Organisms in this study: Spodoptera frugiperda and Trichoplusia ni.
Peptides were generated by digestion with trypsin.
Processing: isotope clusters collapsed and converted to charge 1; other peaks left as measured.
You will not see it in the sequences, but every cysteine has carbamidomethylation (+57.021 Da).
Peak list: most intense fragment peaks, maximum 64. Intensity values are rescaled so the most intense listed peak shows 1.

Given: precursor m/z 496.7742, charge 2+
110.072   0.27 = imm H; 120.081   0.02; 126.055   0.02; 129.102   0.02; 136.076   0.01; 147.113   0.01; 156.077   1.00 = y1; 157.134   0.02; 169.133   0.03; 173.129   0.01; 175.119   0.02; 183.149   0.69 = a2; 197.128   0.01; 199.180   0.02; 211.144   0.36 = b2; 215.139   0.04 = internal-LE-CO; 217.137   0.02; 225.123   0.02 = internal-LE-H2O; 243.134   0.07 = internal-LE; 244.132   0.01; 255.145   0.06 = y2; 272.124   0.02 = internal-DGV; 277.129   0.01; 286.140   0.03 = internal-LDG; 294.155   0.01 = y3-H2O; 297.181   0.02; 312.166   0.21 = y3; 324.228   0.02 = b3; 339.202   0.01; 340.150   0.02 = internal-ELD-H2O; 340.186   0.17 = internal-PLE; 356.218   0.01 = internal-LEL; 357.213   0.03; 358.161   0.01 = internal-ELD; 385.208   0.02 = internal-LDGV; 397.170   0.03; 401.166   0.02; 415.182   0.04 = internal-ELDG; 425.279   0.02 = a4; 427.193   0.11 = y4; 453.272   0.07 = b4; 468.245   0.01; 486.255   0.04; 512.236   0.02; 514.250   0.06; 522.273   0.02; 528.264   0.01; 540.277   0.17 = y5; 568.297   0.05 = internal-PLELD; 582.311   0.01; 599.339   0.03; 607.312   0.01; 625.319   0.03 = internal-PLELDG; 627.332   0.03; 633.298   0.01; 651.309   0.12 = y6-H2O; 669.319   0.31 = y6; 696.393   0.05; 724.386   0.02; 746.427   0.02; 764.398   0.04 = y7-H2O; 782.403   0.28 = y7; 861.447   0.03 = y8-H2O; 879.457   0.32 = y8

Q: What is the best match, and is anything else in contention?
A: LPLELDGVH, very high, 99%

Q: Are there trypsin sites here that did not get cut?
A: No.

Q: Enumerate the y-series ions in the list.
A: y1, y2, y3, y4, y5, y6, y7 and y8.

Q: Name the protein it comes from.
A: inositol-phosphate phosphatase (SFRICE_023930, A0A2H1VVT3, Spodoptera frugiperda), residues 333 to 341 (other genes whose proteins hold it: 1).